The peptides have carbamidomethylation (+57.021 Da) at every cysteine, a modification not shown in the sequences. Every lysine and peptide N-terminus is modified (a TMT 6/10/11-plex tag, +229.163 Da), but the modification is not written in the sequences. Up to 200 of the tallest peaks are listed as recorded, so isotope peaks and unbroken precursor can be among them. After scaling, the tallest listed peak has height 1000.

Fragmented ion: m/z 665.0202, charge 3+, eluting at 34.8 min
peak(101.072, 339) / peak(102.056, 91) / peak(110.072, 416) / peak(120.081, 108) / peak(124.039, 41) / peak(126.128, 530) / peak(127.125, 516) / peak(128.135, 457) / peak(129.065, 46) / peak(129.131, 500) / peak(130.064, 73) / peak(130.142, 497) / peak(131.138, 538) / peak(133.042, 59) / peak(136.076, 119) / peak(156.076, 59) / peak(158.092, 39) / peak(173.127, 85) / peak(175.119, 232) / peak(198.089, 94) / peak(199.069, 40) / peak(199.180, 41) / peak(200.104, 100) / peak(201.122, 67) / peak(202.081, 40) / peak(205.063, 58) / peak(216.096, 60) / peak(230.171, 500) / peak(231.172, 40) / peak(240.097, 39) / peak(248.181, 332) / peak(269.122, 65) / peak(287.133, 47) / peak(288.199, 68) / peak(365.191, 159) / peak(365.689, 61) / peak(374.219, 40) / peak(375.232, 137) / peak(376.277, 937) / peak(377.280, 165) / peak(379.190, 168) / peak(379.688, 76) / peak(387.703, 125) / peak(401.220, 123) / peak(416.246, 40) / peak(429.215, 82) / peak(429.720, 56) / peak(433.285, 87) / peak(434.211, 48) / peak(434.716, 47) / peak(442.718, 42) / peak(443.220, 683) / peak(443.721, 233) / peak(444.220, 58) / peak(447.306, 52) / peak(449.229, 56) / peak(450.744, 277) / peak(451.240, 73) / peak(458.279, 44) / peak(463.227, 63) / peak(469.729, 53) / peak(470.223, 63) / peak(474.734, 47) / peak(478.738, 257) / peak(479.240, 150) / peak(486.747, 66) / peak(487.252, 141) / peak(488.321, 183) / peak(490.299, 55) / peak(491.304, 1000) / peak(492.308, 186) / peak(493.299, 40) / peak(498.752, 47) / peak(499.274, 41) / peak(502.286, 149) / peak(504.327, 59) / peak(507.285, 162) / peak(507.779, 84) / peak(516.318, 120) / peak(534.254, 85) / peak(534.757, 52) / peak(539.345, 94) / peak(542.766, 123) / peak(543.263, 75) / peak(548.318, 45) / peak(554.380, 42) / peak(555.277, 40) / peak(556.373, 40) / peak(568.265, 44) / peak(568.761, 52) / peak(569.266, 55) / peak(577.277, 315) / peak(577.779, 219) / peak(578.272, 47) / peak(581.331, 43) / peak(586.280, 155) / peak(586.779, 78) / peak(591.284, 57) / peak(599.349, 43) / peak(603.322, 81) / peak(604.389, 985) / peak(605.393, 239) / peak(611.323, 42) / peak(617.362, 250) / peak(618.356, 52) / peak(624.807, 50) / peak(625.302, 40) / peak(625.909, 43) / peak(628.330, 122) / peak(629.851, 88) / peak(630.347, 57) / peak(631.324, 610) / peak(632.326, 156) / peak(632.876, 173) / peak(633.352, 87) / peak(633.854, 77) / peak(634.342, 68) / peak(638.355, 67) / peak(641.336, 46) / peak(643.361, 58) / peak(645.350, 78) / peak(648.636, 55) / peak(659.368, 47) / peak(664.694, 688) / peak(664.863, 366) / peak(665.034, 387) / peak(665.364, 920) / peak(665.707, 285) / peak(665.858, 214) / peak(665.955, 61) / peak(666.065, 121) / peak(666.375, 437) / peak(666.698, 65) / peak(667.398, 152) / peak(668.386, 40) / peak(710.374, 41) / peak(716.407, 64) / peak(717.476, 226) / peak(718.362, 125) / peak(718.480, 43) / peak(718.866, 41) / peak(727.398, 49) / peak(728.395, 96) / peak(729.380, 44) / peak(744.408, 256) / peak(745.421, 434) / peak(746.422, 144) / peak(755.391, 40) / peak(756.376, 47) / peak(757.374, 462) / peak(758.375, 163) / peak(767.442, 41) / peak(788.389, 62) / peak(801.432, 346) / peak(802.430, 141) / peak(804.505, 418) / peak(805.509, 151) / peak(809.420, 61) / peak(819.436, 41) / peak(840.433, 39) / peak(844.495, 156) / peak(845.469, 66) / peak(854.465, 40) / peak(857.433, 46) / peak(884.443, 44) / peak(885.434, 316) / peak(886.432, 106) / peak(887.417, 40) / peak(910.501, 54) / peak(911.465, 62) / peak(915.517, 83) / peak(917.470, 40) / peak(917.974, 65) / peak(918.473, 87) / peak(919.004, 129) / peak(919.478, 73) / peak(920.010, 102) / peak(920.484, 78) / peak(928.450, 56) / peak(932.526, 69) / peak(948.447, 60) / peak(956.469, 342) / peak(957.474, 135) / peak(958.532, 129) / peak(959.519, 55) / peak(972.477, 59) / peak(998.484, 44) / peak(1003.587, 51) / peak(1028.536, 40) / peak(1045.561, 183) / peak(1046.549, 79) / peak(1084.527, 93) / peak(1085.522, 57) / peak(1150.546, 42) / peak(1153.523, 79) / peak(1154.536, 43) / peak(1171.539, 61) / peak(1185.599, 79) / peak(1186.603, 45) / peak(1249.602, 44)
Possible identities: {"GSQELGM[+15.9949]SNVQELSLR": "good"}
Theoretical neutral mass: 1992.0149 Da | Matched intensity: 27% | Bond coverage: 14 of 15 | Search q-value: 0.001 | Protein's organism: Rattus norvegicus | Stretches of unproven order: G1-S2
Marked peaks: b4+ (631.324) | tag reporter (131.138) | tag reporter (126.128) | tag reporter (127.125) | whole tag (230.171) | tag reporter (129.131) | tag reporter (130.142) | tag reporter (128.135) | y6+ (745.421) | b6+ (801.432) | imm(Q) (101.072) | b5+ (744.408) | y5+ (617.362) | y1+ (175.119) | y4+ (488.321) | y9+ (1045.561) | b4+ isotope (632.326) | y7+ (844.495) | b3+ (502.286) | y6+ isotope (746.422) | b6+ isotope (802.430) | y3+ (375.232) | y8+ (958.532) | y6-NH3+ (728.395) | imm(E) (102.056) | y2+ (288.199) | y5-H2O+ (599.349) | b2+ (374.219) | whole tag isotope (231.172) | y9-NH3+ (1028.536) | y1-NH3+ (158.092)

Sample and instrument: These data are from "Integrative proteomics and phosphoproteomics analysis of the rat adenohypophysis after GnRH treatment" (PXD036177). Sample: Rattus norvegicus. Recorded for this sample: material: adenohypophysis; multiplexed conditions: negative control and GnRH (gonadorelin) treated. Digestion enzyme: trypsin. Spectra were acquired by HCD fragmentation; the instrument was Q Exactive HF.